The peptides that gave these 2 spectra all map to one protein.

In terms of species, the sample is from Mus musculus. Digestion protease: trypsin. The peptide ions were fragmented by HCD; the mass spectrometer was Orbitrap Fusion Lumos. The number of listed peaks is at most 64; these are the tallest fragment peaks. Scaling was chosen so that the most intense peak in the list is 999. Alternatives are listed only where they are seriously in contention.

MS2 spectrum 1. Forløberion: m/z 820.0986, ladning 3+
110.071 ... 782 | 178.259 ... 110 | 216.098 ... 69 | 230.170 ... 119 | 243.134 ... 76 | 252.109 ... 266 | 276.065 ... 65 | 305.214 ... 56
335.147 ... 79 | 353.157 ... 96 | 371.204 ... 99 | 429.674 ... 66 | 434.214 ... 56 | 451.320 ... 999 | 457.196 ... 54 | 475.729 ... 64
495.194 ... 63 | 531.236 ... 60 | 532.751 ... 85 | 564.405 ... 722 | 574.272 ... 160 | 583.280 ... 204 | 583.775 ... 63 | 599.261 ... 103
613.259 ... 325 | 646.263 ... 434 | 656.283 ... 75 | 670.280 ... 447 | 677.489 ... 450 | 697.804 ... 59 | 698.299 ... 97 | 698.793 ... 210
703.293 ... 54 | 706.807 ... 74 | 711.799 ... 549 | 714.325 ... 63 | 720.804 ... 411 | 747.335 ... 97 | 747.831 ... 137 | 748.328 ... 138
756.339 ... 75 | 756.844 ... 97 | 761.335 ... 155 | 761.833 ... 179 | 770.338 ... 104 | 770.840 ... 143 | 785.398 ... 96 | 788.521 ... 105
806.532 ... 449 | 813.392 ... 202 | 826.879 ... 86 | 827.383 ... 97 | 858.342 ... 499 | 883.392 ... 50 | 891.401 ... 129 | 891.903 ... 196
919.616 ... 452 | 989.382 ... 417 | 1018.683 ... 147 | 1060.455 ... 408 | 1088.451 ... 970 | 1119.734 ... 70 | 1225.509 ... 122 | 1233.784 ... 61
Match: C(cam)DVRDPDMVHNTVLELIK(tmtpro)
Chance of being right: 0.99
Interpreted peaks: immonium H = 110.071; int(NT) = 216.098; int(LE) = 243.134; int(HN) = 252.109; b2 = 276.065; tag ion = 305.214; int(HNT-H2O) = 335.147; int(HNT) = 353.157; int(DVR) = 371.204; b7 2+ = 429.674; y1 = 451.320; b8 2+ = 495.194; b4 = 531.236; y2 = 564.405; b10 2+ = 613.259; b5 = 646.263; b11 2+ = 670.280; y3 = 677.489; b12-H2O 2+ = 711.799; b12 2+ = 720.804; b13-H2O 2+ = 761.335; b13-NH3 2+ = 761.833; b13 2+ = 770.338; b13 2+ M+1 = 770.840; y4-H2O = 788.521; y4 = 806.532; b14 2+ = 826.879; b14 2+ M+1 = 827.383; b7 = 858.342; b15 2+ = 891.401; b15 2+ M+1 = 891.903; y5 = 919.616; b8 = 989.382; y6 = 1018.683; a9 = 1060.455; b9 = 1088.451; y7 = 1119.734; b10 = 1225.509; y8 = 1233.784

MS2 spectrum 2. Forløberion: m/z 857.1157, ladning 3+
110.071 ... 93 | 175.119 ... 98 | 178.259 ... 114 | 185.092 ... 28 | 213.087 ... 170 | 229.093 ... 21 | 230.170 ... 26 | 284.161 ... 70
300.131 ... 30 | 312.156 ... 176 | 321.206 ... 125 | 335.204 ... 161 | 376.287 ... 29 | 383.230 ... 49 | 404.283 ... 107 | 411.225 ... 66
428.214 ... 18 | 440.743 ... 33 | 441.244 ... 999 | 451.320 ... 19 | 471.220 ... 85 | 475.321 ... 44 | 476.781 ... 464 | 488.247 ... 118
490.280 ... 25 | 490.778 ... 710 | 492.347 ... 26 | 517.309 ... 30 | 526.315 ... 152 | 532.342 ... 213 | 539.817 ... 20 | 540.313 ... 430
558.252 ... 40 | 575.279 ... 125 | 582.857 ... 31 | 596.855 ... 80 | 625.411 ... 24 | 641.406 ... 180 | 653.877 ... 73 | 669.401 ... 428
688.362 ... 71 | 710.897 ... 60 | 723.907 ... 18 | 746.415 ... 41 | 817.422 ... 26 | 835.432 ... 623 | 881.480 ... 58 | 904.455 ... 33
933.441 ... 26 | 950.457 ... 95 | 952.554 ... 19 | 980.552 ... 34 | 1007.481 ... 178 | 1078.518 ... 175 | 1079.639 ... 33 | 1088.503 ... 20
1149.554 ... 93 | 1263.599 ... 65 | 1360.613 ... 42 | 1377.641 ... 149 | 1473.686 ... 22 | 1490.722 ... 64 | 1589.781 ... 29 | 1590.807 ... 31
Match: (tmtpro)-VAGHPDVVINNAAGN(deam)FISPSER
Chance of being right: 0.99
Interpreted peaks: immonium H = 110.071; y1 = 175.119; int(SP) = 185.092; int(PD) = 213.087; int(NN) = 229.093; int(NNA) = 300.131; int(PDV) = 312.156; b4 2+ = 335.204; a1 = 376.287; b1 = 404.283; int(PDVV) = 411.225; b6 2+ = 441.244; y4-NH3 = 471.220; b2 = 475.321; y4 = 488.247; b7 2+ = 490.778; b3 = 532.342; b8 2+ = 540.313; y5-NH3 = 558.252; y5 = 575.279; b9 2+ = 596.855; a4 = 641.406; b10 2+ = 653.877; b4 = 669.401; y6 = 688.362; b11 2+ = 710.897; b12 2+ = 746.415; y7-H2O = 817.422; y7 = 835.432; b6 = 881.480; y8-NH3 = 933.441; y8 = 950.457; a7 = 952.554; b7 = 980.552; y9 = 1007.481; y10 = 1078.518; y11 = 1149.554; y12 = 1263.599; y13-NH3 = 1360.613; y13 = 1377.641; y14-NH3 = 1473.686; y14 = 1490.722; y15 = 1589.781

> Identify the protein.
2,4-dienoyl-CoA reductase [(3E)-enoyl-CoA-producing], mitochondrial (Decr1, Q9CQ62).

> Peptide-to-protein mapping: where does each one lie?
CDVRDPDMVHNTVLELIK (116-133), VAGHPDVVINNAAGNFISPSER (134-155).

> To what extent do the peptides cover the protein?
40 of 335 residues, which is 12%.